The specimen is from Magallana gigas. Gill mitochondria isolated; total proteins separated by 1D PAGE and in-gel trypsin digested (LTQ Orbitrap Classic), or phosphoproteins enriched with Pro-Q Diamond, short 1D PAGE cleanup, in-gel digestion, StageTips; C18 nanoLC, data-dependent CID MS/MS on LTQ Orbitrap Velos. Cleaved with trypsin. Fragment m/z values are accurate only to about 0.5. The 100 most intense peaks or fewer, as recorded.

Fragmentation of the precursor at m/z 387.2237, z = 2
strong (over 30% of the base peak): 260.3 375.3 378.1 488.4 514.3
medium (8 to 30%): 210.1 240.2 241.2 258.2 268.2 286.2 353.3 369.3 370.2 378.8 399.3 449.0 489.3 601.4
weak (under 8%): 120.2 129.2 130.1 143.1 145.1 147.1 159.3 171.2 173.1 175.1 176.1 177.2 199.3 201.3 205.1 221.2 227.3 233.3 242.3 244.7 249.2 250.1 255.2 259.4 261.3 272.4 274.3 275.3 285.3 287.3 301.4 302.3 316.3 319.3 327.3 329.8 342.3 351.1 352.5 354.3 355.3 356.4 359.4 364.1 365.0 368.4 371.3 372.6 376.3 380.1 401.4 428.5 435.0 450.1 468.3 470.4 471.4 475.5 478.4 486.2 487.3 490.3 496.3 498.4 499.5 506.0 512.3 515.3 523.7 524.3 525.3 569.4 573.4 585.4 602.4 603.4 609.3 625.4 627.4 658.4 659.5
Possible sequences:
* DGILDLK, 0.50
* DGLLDLK, 0.50
The I/L forms fit the peaks equally well.
Measured neutral mass: 772.433 Da
Peak assignments for the first candidate:
| m/z | ion |
|---|---|
| 145.1 | a2 |
| 147.1 | y1 |
| 173.1 | b2 |
| 258.2 | a3 |
| 260.3 | y2 |
| 268.2 | b3-H2O |
| 286.2 | b3 |
| 375.3 | y3 |
| 376.3 | y3+i |
| 378.1 | p-H2O²⁺ |
| 399.3 | b4 |
| 470.4 | y4-H2O |
| 488.4 | y4 |
| 489.3 | y4+i |
| 496.3 | b5-H2O |
| 514.3 | b5 |
| 515.3 | b5+i |
| 601.4 | y5 |
| 602.4 | y5+i |
| 609.3 | b6-H2O |
| 627.4 | b6 |
| 658.4 | y6 |
| 659.5 | y6+i |